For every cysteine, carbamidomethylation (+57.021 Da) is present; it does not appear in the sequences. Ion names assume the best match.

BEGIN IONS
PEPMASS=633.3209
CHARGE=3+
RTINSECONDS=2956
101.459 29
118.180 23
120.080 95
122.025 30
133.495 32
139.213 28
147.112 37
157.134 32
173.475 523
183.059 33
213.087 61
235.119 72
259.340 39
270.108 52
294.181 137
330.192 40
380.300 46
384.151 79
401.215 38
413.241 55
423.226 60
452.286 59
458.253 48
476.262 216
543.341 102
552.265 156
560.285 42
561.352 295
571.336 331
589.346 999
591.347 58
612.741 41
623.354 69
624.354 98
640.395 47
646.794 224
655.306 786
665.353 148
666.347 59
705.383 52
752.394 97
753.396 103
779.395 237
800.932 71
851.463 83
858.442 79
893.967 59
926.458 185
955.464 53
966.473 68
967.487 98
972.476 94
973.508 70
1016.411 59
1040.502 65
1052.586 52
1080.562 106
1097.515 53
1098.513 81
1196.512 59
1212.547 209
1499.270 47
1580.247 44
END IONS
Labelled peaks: 147.112 [y1 +K], 294.181 [y2 +F], 423.226 [y3 +E], 552.265 [y4 +E], 665.353 [y5 +I], 779.395 [y6 +N], 926.458 [y7 +F], 1040.502 [y8 +N], 1097.515 [y9 +G], 1212.547 [y10 +N(deam)], 655.306 [y11^2 +P], 235.119 [b2 +HP], 476.262 [b5 +LAG], 589.346 [b6 +L], 401.215 [b8^2 +PN(deam)], 858.442 [b9 +G], 972.476 [b10 +N], 560.285 [b11^2 +F], 646.794 [y11-17^2], 330.192 [b3-18], 458.253 [b5-18], 571.336 [b6-18], 955.464 [b10-17], 561.352 [a6], 213.087 [int(PN(deam))], 270.108 [int(PN(deam)G)], 384.151 [int(PN(deam)GN)], 452.286 [int(PLAGL)], 120.080 [immonium F]
Suggested sequence: HPLAGLPN(deam)GNFNIEEFK, almost certain, 98%
Chemical formula: C87H128N22O26
Calculated monoisotopic mass: 1896.9370 Da
Intensity explained: 67%
Bonds covered: 13 of 16
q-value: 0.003
Species: Schizosaccharomyces japonicus
Neutral mass: 1896.941 Da

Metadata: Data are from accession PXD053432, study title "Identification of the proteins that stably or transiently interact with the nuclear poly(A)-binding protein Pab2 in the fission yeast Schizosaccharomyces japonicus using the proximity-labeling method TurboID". Organism of origin: Schizosaccharomyces japonicus. Experimental condition: material: vegetative cells; genotype: parental strain (untagged); treatment: no bait (parental control); extract: streptavidin enrichment of biotinylated proteins. The proteins had been digested by trypsin. How were the spectra acquired? On Orbitrap Fusion, using HCD.